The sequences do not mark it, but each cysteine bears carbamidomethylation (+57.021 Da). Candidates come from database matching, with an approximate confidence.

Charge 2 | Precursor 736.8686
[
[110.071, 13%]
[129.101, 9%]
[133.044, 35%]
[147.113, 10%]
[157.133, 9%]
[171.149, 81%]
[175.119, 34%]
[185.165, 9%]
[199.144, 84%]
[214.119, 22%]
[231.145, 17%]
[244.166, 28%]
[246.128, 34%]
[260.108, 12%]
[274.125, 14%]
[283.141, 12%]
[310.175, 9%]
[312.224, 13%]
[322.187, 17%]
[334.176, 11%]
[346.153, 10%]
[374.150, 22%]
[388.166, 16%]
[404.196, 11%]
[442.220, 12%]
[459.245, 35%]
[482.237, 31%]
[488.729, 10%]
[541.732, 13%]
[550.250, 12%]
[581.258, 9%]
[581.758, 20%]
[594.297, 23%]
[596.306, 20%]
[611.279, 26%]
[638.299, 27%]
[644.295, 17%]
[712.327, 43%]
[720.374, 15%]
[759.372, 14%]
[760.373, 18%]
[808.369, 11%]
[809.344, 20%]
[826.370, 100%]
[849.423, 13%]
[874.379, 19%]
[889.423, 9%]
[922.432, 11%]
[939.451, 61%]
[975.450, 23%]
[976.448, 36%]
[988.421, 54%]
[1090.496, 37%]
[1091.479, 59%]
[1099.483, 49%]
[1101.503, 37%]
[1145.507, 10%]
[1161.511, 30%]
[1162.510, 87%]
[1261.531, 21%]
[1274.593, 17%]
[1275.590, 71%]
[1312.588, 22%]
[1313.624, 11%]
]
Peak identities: 199.14 [b(2)], 171.15 [a(2)], 459.25 [y(3)], 175.12 [y(1)], 1161.51 [y(9)], 975.45 [y(7)], 596.31 [y(4)], 1274.59 [y(10)], 322.19 [y(2)], 759.37 [y(5)], 312.22 [b(3)], 110.07 [Imm-H], 442.22 [y(3)-17], 581.26 [y(9)^2]
Hits:
- VVIADSEYHHFR [firm, 99%]
Mods: none
Molecular formula: C67H97N19O19
Calculated mass: 1471.7208 Da
Cleavages seen: 8 of 11
Protein match: Galectin (LGALS7B, A0AAA9SYC9)
Protein's organism: Bos taurus
Observed mass: 1471.723 Da
Residues the ladder does not order: A4-D5, S6-E7

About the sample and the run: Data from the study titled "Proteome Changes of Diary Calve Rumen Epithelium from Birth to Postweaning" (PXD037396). Species of origin: Bos taurus. Enzymatic digestion was performed using trypsin. Spectra from Q Exactive HF, fragmentation method HCD.